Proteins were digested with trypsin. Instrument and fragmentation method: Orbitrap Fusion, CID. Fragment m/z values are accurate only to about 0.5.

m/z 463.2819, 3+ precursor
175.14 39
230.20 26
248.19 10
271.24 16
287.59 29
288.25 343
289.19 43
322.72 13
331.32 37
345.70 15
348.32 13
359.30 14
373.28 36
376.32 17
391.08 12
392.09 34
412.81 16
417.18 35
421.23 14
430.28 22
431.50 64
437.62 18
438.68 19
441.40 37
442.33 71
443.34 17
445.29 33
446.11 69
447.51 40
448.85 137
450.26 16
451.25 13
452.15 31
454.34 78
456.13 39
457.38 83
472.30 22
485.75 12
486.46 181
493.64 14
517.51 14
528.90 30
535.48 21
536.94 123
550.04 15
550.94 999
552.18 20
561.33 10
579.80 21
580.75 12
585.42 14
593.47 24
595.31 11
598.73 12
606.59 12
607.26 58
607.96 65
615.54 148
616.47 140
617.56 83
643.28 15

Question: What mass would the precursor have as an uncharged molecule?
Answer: The expression (m/z − 1.00728) × 3 evaluates to 1386.824 Da.

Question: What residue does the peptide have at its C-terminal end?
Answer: Arginine, i.e. R.

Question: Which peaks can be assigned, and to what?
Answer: 175.14 = y1 | 288.25 = y2 | 417.18 = y3 | 486.46 = b5^2 | 550.94 = b6^2 | 457.38 = precursor-H2O^3

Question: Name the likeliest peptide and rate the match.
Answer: {"[TMT6plex]-GK[TMT6plex]TPEEIR": "strong, 95%"}

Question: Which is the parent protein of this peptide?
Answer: S-phase kinase-associated protein 1 (SKP1, P63208), residues 129 to 136.